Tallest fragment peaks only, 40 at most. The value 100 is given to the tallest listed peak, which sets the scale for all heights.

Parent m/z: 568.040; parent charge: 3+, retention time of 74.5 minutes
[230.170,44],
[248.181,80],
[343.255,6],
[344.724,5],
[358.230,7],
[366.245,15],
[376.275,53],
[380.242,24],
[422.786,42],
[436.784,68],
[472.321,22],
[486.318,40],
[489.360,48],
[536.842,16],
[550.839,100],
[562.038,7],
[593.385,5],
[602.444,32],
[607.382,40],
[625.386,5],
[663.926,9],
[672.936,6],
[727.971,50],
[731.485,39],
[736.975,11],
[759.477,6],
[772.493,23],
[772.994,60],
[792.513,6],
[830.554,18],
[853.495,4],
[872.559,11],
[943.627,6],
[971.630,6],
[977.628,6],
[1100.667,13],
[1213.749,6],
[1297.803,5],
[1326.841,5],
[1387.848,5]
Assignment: (tmt)-VDAK(tmt)VEIIK(tmt)
How sure: 99%
PTMs: a TMT 6/10/11-plex tag on the N-terminus, a TMT 6/10/11-plex tag on K4 and a TMT 6/10/11-plex tag on K9 | Monoisotopic mass: 1701.1009 Da | Explained intensity: 58% | Bonds covered: 5 of 8 | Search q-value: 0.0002 | Stretches of unproven order: V1-K4
Ions assigned:
- intact tag, 230.170
- y4++, 366.245
- y1, 376.275
- b4++, 436.784
- b5++, 486.318
- y2, 489.360
- b6++, 550.839
- prec-H2O+++, 562.038
- y3, 602.444
- b7++, 607.382
- b8++, 663.926
- y4, 731.485
- y5, 830.554
- b4, 872.559
- b5, 971.630
- b6, 1100.667
- b7, 1213.749
- b8, 1326.841

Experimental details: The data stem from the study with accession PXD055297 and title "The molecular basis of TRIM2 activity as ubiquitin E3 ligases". Species listed for the study: Homo sapiens and Mus musculus. Sample conditions: method: TMT isobaric labelling, high pH reversed-phase fractionation, nanoLC-MS/MS DDA; fraction: fraction 7. Digested with trypsin. Tandem mass spectra were obtained by HCD.